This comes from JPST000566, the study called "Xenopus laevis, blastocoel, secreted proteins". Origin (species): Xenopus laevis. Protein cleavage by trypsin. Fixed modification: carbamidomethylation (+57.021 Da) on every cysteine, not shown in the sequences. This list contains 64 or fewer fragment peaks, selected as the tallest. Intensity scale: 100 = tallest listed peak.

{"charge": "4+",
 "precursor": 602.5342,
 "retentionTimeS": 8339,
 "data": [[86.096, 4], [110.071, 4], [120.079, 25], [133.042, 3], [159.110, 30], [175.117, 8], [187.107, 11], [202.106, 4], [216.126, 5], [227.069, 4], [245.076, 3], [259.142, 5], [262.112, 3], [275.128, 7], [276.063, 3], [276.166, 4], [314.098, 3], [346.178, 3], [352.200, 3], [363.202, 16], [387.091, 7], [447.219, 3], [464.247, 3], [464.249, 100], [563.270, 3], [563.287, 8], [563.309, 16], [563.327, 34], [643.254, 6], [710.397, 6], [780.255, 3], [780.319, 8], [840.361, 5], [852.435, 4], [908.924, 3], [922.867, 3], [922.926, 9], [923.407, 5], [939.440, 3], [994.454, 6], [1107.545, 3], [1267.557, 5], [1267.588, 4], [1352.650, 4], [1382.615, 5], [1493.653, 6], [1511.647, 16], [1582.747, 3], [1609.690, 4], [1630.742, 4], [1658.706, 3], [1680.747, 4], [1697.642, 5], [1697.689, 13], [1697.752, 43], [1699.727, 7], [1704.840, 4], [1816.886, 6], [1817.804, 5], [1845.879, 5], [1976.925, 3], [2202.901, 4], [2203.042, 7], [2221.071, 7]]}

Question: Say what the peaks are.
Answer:
175.117 y1
276.166 y2
363.202 y3
464.247 y4
563.309 y5
710.397 y6
939.440 y8
1352.650 y11
852.435 y14++
1816.886 y15
908.924 y15++
1976.925 y16
2221.071 y18
187.107 b2
447.219 b11+++
1582.747 b13
1697.752 b14
922.926 b15++
259.142 y2-NH3
346.178 y3-NH3
2203.042 y18-H2O
1680.747 b14-NH3
840.361 b14-H2O++
159.110 a2
227.069 internal ED-H2O
245.076 internal ED
275.128 internal HH
276.063 internal DC
352.200 internal TIH
86.096 immonium L/I
110.071 immonium H
120.079 immonium F
133.042 immonium C(cam)

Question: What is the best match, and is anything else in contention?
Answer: {"SVEDCITIHHFENDFVTSTR": 0.99}

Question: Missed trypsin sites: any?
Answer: No site was missed.